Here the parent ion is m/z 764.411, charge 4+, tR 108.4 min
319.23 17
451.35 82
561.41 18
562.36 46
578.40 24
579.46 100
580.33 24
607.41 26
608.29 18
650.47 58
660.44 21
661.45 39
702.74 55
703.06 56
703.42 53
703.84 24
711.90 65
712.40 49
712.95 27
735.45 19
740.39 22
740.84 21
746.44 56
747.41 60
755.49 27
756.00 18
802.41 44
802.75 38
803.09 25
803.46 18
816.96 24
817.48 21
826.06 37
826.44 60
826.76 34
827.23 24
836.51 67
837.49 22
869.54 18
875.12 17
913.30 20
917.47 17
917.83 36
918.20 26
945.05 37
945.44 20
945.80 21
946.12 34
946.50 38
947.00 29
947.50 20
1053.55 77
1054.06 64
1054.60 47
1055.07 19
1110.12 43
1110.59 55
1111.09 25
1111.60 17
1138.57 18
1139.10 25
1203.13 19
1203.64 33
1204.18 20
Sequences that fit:
1) NGFIQSLK[iTRAQ8plex]DDPSQSANVLGEAQK[iTRAQ8plex] [confident, 99%]
Modified residues: an iTRAQ 8-plex tag on K8 and an iTRAQ 8-plex tag on K23 | Bond coverage: 8 of 22 | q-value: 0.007 | Source protein: Immunoglobulin G-binding protein A (spa, P38507) | Location: 62-84 | Species: Staphylococcus aureus | Order taken from the database: N1-F3, I4-D10, P11-V17
Peaks accounted for:
451.35: y1 +K[iTRAQ8plex]
579.46: y2 +Q
650.47: y3 +A
836.51: y5 +GE
816.96: y13^2
319.23: b3 +NGF
711.90: b10^2
1053.55: b17^2
1110.12: b18^2 +L
1138.57: b19^2 +G
1203.13: b20^2 +E
561.41: y2-H2O
580.33: y2 isotope
837.49: y5 isotope

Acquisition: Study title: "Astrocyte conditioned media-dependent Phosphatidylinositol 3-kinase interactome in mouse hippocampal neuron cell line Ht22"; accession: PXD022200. Organism of origin: Mus musculus. The study asks which proteins bind neuronal PI3K in response to astrocyte-secreted signals. Sample conditions: strain: Ht22; material: cells; extract: PI3K p85 immunoprecipitate; mixed channels: astrocyte conditioned media x3, cell-free media x3, blocking-peptide negative control. Proteins were cut into peptides with trypsin. Precursors were fragmented using CID; instrument: Orbitrap Fusion. Fragment masses are of low resolution, good to about 0.5 m/z.